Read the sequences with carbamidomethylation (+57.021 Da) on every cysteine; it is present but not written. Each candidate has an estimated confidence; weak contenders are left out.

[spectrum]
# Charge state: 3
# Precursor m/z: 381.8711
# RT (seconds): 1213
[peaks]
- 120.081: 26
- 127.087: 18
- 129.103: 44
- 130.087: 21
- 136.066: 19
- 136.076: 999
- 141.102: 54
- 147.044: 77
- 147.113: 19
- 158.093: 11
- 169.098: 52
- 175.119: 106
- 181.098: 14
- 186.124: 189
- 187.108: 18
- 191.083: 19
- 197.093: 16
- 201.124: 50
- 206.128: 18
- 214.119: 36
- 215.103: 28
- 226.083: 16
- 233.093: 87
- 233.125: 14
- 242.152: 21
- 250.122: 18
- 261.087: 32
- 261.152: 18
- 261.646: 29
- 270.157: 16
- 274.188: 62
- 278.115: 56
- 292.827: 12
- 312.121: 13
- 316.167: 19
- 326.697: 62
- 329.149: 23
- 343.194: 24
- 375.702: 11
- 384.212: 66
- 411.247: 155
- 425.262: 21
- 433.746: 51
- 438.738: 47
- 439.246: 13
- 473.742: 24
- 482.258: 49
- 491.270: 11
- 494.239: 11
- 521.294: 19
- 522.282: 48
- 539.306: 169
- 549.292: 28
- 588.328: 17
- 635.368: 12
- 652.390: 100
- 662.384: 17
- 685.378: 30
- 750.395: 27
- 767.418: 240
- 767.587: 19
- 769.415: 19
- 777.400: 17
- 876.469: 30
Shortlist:
#1 YNVDIQHVR (99%)
Modified residues: none
Chemical formula: C50H78N16O15
Mass error: +7.2 ppm
Measured neutral mass: 1142.591 Da
Interpreted peaks:
136.076 → Y immonium
158.093 → y1-NH3
175.119 → y1
186.124 → internal-NV-CO
187.108 → internal-VD-CO
206.128 → y3++
214.119 → internal-NV
215.103 → internal-VD
242.152 → internal-IQ
250.122 → a2
261.087 → b2-NH3
261.646 → y4-NH3++
270.157 → y4++
274.188 → y2
278.115 → b2
326.697 → y5++
329.149 → internal-NVD
375.702 → y6-NH3++
384.212 → y6++
411.247 → y3
433.746 → y7++
482.258 → y8-NH3++
494.239 → internal-DIQH
521.294 → y4-H2O
522.282 → y4-NH3
539.306 → y4
635.368 → y5-NH3
652.390 → y5
750.395 → y6-NH3
767.418 → y6

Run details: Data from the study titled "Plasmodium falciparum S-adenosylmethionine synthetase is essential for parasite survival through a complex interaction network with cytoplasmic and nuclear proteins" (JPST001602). Sample conditions: organism: Plasmodium falciparum; strain: NF54; extract: streptavidin pull-down of biotinylated proteins; method: nanoLC-MS/MS Orbitrap Exploris 480 DDA positive mode. The proteins underwent trypsin digestion. The data were collected using HCD fragmentation.